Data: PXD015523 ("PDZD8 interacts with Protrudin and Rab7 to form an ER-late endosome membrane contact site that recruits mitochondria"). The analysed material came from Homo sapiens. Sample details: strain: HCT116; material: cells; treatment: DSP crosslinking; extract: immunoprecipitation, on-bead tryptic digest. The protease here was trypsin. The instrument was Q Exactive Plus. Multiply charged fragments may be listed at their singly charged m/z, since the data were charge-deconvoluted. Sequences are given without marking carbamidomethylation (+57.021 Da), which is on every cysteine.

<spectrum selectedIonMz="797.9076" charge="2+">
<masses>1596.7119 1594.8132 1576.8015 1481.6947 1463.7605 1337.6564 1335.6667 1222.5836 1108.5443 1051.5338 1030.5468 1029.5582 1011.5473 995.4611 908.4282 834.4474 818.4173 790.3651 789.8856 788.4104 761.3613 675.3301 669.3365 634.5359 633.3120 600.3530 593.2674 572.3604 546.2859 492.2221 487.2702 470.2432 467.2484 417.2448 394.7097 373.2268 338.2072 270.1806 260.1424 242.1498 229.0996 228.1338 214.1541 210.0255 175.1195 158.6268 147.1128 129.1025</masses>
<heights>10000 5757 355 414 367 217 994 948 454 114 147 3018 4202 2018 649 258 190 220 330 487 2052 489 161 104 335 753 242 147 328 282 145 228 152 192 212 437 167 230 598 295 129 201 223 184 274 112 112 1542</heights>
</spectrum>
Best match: MKLNISFPATGCQK
Confidence in the match: 99%
Next best: none in contention
PTMs: only the fixed ones | Elemental formula: C69H115N19O20S2 | Theoretical neutral mass: 1593.8007 Da | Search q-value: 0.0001 | Organism: Homo sapiens | Observed mass: 1593.801 Da | Order not shown by the fragments: P8-A9, G11-Q13
Annotated peaks: y1 at 147.1128, y4 at 492.2221, y5 at 593.2674, y7 at 761.3613, y8 at 908.4282, y9 at 995.4611, y10 at 1108.5443, y11 at 1222.5836, y12 at 1335.6667, y13 at 1463.7605, b2 at 260.1424, b3 at 373.2268, b4 at 487.2702, b5 at 600.3530, b7 at 834.4474, y1-H2O at 129.1025, b4-NH3 at 470.2432, a5 at 572.3604, precursor at 1594.8132